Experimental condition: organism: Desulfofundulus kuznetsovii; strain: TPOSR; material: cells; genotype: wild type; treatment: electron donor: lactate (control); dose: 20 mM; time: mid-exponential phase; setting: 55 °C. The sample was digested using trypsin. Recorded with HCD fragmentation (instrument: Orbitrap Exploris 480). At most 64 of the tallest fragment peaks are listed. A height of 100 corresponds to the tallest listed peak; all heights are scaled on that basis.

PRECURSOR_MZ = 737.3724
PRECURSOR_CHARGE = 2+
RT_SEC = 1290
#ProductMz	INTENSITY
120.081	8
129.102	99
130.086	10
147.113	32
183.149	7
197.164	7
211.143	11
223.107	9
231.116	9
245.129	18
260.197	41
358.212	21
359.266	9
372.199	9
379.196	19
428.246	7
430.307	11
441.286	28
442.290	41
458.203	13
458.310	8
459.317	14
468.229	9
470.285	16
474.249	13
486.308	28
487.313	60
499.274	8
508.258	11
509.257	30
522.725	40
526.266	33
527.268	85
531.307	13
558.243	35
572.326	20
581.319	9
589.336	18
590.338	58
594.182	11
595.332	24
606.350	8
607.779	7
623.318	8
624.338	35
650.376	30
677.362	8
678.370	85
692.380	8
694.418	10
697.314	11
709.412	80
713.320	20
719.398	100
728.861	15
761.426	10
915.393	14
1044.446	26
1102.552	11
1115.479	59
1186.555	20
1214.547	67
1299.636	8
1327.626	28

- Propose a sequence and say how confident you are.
  NTRPEDMAEAVLK (firm, 99%)

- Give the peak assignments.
  y(1)+ (147.113) | y(2)+ (260.197) | y(3)+ (359.266) | y(4)+ (430.307) | y(7)+ (761.426) | y(10)+ (1102.552) | b(3)+ (372.199) | b(6)+ (713.320) | b(8)+ (915.393) | b(8)++ (458.203) | b(9)+ (1044.446) | b(9)++ (522.725) | b(10)+ (1115.479) | b(10)++ (558.243) | b(11)+ (1214.547) | b(11)++ (607.779) | b(12)+ (1327.626) | y(1)-H2O+ (129.102) | y(1)-NH3+ (130.086) | a(11)+ (1186.555) | a(12)+ (1299.636) | prec-NH3++ (728.861)

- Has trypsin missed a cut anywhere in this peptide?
  There are none.

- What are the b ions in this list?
  b3, b6, b8, b9, b10, b11 and b12.

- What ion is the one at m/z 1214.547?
  The ion b(11)+ gives the peak at m/z 1214.547; it corresponds to the first 11 residues (NTRPEDMAEAV), charge 1+.